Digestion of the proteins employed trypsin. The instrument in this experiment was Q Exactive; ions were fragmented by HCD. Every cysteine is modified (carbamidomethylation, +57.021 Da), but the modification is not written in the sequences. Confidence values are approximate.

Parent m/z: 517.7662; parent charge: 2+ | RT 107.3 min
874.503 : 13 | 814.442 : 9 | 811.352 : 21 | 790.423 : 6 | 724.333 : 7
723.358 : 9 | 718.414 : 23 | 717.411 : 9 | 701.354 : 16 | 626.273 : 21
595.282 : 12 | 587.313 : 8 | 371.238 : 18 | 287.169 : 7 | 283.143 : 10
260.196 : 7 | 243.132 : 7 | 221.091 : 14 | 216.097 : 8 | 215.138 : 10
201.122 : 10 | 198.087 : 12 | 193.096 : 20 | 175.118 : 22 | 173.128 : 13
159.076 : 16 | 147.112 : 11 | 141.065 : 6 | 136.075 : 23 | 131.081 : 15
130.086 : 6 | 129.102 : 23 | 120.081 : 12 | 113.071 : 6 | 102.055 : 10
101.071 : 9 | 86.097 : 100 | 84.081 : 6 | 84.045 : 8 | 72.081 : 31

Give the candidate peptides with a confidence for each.
GYLNTDPVR (prob. 0.99)

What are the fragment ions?
immonium L/I at 86.097 | immonium V at 72.081 | immonium Y at 136.075 | y1 at 175.118 | a2 at 193.096 | y3 at 371.238 | y6 at 701.354 | b2 at 221.091 | int(NT-H2O) at 198.087 | y7 at 814.442 | y5 at 587.313 | int(NT) at 216.097